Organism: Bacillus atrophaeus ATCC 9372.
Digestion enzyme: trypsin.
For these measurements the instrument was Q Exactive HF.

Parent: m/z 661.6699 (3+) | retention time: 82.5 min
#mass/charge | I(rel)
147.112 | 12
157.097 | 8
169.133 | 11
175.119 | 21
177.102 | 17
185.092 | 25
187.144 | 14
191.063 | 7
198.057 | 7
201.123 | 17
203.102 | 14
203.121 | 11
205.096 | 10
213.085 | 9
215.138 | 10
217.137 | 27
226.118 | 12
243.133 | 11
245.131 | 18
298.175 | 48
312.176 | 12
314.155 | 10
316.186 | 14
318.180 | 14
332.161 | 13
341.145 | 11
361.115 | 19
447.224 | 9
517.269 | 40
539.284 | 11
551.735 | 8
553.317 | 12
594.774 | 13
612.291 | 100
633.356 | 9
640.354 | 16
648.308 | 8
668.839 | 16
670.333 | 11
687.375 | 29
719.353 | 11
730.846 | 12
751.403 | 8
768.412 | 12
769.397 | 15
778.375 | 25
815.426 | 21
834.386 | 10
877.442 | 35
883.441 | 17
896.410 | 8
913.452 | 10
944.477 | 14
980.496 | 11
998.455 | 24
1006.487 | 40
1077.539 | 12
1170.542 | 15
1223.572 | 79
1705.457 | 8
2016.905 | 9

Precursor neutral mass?
First m/z − 1.00728, then × 3: 1981.988 Da.

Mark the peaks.
175.119 = y1 | 312.176 = y2 | 553.317 = y5 | 640.354 = y6 | 768.412 = y7 | 883.441 = y8 | 998.455 = y9 | 1223.572 = y11 | 612.291 = y11(2+) | 668.839 = y12(2+) | 719.353 = y13(2+) | 203.102 = b2 | 316.186 = b3 | 447.224 = b4 | 185.092 = b2-H2O | 298.175 = b3-H2O | 314.155 = internal MVT-H2O | 332.161 = internal MVT | 341.145 = internal PQD

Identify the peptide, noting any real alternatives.
TTLMVTLPQDDQSGALHR, very high, 99%
Further peaks fit a co-eluting peptide: GFIEVC(+57.02)QIETK [z=2] - 147.112 = y1 | 205.096 = b2 | 318.180 = b3 | 778.375 = y6 | 877.442 = y7 | 1006.487 = y8